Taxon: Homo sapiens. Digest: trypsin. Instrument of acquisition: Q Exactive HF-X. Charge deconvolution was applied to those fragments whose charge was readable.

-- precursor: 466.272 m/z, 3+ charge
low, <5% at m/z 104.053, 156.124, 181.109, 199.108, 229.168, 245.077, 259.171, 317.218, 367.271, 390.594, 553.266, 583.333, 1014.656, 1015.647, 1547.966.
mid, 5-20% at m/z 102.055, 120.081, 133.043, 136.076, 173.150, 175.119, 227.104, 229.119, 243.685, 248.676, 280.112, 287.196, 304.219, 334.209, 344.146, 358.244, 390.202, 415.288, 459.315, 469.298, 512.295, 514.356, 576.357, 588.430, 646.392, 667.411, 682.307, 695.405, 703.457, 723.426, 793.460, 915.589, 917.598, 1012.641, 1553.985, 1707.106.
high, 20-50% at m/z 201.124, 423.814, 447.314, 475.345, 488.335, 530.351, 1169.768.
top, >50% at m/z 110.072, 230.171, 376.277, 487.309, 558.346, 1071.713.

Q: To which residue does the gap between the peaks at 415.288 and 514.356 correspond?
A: The residue mass of valine (V) is 99.068, which matches the gap of 99.068.

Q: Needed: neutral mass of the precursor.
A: Evaluating 3 × (m/z − 1.00728) gives 1395.794 Da.

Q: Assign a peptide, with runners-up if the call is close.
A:
* GK[TMT6plex]VC[Carbamidomethyl]FEAK[TMT6plex], 0.99

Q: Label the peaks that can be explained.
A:
- cleaved tag, 230.171
- y_1, 376.277
- y_3-H2O, 558.346
- y_2, 447.314
- b_2, 415.288
- y_3, 576.357
- imm. F, 120.081
- imm. E, 102.055
- b_3-H2O(2+), 248.676
- imm. C(cam), 133.043
- y_4, 723.426
- b_3, 514.356